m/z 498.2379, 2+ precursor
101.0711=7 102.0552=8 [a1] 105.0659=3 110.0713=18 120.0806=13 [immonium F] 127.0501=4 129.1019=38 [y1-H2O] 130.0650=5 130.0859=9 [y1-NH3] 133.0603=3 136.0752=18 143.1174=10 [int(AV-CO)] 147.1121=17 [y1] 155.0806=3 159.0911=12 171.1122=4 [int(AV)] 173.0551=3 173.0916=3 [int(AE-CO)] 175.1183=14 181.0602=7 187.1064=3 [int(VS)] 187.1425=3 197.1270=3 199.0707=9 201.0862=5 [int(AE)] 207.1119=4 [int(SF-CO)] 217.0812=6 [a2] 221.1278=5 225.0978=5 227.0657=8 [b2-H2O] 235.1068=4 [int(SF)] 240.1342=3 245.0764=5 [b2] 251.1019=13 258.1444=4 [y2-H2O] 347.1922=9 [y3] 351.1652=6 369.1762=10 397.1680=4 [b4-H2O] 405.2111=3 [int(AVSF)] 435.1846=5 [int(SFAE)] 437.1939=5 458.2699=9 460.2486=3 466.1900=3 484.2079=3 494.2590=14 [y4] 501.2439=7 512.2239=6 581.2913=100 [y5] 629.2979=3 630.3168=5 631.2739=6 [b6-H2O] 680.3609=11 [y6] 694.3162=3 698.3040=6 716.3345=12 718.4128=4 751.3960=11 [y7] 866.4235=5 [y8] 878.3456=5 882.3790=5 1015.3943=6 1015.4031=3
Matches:
- EDAVSFAEK (0.99)
Precursor error: +0.5 ppm
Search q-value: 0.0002
Source protein: NADH dehydrogenase [ubiquinone] iron-sulfur protein 4, mitochondrial (NDUFS4, O43181)
Species: Homo sapiens

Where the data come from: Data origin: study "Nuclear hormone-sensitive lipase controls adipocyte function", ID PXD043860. The origin of the sample is Homo sapiens. Proteins were subjected to digestion with trypsin. Spectrometer: Q Exactive. Processing: isotope clusters collapsed and converted to charge 1; other peaks left as measured.